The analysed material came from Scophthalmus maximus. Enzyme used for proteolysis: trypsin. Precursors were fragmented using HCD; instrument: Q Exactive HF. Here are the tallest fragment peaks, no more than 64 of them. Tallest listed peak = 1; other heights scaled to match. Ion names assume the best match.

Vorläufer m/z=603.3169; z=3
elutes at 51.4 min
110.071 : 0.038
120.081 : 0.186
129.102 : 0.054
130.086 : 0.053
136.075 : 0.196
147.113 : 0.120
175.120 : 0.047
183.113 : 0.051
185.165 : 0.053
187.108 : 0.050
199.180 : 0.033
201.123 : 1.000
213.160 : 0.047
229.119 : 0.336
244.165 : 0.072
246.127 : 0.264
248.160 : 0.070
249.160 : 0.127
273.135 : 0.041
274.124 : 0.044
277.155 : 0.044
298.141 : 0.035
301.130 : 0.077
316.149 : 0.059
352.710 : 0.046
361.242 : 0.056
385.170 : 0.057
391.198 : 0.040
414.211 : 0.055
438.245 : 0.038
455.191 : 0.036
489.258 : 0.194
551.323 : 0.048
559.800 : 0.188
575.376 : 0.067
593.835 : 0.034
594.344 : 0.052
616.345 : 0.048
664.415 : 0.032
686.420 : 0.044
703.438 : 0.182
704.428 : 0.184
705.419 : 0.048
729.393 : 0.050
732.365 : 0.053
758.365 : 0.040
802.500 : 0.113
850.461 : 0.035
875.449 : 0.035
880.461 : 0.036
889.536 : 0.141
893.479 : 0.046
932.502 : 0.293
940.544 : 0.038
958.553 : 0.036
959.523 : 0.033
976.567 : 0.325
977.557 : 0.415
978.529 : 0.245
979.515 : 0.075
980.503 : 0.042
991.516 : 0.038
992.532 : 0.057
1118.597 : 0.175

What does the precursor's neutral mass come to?
Multiplying (m/z − 1.00728) by 3 gives a neutral mass of 1806.929 Da.

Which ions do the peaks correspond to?
* 147.113 = y(1)
* 244.165 = y(2)
* 438.245 = y(4)
* 551.323 = y(5)
* 664.415 = y(6)
* 893.479 = y(8)
* 1118.597 = y(10)
* 559.800 = y(10)^2+
* 616.345 = y(11)^2+
* 277.155 = b(2)
* 391.198 = b(3)
* 129.102 = y(1)-18
* 130.086 = y(1)-17
* 249.160 = a(2)
* 110.071 = imm H
* 136.075 = imm Y

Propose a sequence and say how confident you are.
LYNWIPQNDLLGHPK
Probability: 0.90
Not ruled out: none in contention
Apparently also in the isolation window: DLSSVQTLLTK (2+, m/z 602.84): b(2) 229.119, y(2) 248.160, b(3) 316.149, y(3) 361.242, y(5) 575.376, y(6) 703.438, y(7) 802.500, y(8) 889.536, y(9) 976.567